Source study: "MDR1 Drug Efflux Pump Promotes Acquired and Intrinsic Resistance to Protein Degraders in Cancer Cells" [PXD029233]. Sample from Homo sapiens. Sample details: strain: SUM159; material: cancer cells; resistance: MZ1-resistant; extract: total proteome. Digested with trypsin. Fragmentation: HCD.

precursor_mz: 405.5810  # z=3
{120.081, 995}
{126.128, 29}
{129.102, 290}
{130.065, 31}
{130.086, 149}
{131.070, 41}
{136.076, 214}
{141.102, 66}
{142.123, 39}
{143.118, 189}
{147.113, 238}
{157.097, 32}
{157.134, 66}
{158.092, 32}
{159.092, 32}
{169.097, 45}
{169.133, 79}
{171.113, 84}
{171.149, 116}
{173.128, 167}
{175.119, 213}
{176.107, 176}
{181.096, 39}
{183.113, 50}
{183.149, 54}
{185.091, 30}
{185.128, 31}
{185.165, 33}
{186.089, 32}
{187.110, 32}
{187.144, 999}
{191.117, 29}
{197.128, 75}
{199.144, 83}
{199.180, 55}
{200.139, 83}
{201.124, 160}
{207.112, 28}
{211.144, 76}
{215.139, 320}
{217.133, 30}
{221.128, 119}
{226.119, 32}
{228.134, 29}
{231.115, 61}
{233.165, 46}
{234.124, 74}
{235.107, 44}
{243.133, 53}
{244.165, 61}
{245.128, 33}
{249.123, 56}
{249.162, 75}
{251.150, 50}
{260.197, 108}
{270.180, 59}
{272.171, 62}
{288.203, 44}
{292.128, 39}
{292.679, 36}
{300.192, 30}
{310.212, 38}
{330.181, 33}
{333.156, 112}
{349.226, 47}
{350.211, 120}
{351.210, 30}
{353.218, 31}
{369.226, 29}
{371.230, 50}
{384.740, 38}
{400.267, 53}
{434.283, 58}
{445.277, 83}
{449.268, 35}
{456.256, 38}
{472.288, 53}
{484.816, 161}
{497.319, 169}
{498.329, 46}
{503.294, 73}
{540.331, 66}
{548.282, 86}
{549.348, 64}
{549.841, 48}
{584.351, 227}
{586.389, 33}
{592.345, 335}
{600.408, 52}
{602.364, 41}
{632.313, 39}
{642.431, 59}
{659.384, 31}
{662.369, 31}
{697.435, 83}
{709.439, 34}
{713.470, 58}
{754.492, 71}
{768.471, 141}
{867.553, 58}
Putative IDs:
* FTVVAISPPRK (high, 99%)
Calculated monoisotopic mass: 1213.7183 Da
Precursor mass error: +2.4 ppm
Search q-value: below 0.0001
Protein match: Alpha-1,6-mannosyl-glycoprotein 2-beta-N-acetylglucosaminyltransferase (MGAT2, Q10469)
Position in protein: 417-427
Neutral mass: 1213.721 Da
Peak assignments:
y1: 147.113
y3: 400.267
y4: 497.319
y4++: 249.162
y5: 584.351
y5++: 292.679
y6: 697.435
y7: 768.471
y7++: 384.740
b2: 249.123
y1-H2O: 129.102
y1-NH3: 130.086
b2-H2O: 231.115
b3-H2O: 330.181
a2: 221.128
internal VVA: 270.180
internal TVV: 300.192
internal TVVA: 371.230
imm F: 120.081